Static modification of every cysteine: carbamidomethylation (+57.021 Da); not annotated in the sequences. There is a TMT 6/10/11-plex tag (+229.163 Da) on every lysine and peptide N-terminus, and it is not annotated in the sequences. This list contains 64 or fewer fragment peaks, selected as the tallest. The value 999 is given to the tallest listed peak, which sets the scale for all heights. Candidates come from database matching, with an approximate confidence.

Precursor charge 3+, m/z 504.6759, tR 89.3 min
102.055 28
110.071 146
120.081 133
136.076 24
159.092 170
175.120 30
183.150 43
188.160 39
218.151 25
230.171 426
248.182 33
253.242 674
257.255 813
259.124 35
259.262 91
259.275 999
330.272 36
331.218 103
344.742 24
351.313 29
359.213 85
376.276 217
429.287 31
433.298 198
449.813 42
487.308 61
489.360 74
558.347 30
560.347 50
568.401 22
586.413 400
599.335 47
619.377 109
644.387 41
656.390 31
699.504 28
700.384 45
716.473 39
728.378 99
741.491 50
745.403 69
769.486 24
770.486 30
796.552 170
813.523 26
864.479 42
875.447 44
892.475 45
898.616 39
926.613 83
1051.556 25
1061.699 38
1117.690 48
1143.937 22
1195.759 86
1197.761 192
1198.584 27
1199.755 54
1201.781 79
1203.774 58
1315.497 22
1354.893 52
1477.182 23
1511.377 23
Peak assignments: {"376.276": "y1 +K", "489.360": "y2 +L", "586.413": "y3 +P", "699.504": "y4 +L", "796.552": "y5 +P", "359.213": "b1 +E", "716.473": "b2 +K", "813.523": "b3 +P", "926.613": "b4 +L", "568.401": "y3-H2O", "331.218": "a1", "898.616": "a4", "102.055": "imm. E", "230.171": "tag ion"}
Peptide: EKPLPLK
Reliability: confident, 99%
Modifications: only the fixed ones
Cleavages seen: 6 of 6
Protein match: WD repeat-containing protein 54 beta-propeller domain-containing protein (MGAL_10B044631, A0A8B6HAV0)
Organism: Mytilus galloprovincialis
Measured neutral mass: 1511.006 Da
Order taken from the database: none

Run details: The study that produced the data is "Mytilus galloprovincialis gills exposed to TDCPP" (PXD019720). The biological source of the sample is Mytilus galloprovincialis. Cleaved with trypsin. The instrument was LTQ Orbitrap Elite.